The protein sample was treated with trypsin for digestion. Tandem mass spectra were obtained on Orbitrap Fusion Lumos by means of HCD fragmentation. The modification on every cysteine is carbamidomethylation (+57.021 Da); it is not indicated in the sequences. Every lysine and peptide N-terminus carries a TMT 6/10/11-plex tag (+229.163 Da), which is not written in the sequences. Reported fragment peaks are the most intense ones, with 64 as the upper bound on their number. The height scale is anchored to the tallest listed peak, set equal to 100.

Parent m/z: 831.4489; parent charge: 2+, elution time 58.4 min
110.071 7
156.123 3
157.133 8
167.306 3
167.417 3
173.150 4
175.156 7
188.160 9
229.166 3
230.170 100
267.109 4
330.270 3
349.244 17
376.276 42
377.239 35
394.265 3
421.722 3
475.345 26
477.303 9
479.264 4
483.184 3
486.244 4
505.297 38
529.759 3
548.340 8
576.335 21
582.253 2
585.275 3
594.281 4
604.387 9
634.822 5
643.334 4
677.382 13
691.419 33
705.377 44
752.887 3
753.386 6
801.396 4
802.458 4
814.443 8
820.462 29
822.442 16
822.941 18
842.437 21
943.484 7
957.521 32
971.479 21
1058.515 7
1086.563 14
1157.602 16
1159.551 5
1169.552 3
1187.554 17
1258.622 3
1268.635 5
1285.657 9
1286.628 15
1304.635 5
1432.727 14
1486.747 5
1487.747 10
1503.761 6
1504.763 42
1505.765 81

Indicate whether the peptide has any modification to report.
No, none to report.

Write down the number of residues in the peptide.
A total of 10 residues.

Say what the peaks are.
- y1, 376.276
- y2, 475.345
- y3, 604.387
- y4, 691.419
- y5, 820.462
- y6, 957.521
- y6²⁺, 479.264
- y7, 1086.563
- y8, 1157.602
- y9, 1285.657
- y9²⁺, 643.334
- b1, 377.239
- b2, 505.297
- b3, 576.335
- b4, 705.377
- b5, 842.437
- b5²⁺, 421.722
- b6, 971.479
- b6²⁺, 486.244
- b7, 1058.515
- b7²⁺, 529.759
- b8, 1187.554
- b8²⁺, 594.281
- b9, 1286.628
- y5-H2O, 802.458
- b8-H2O, 1169.552
- b8-H2O²⁺, 585.275
- a1, 349.244
- a2, 477.303
- a3, 548.340
- a4, 677.382
- a5, 814.443
- a6, 943.484
- a8, 1159.551
- a9, 1258.622
- p-H2O²⁺, 822.442
- p-NH3²⁺, 822.941
- internal-EH, 267.109
- internal-EHES, 483.184
- imm H, 110.071
- intact tag, 230.170

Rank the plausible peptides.
- FQAEHESEVK	almost certain, 99%

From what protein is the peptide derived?
Trigger factor (tig, Q935Z3), residues 285 to 294 (shared; other genes: 1).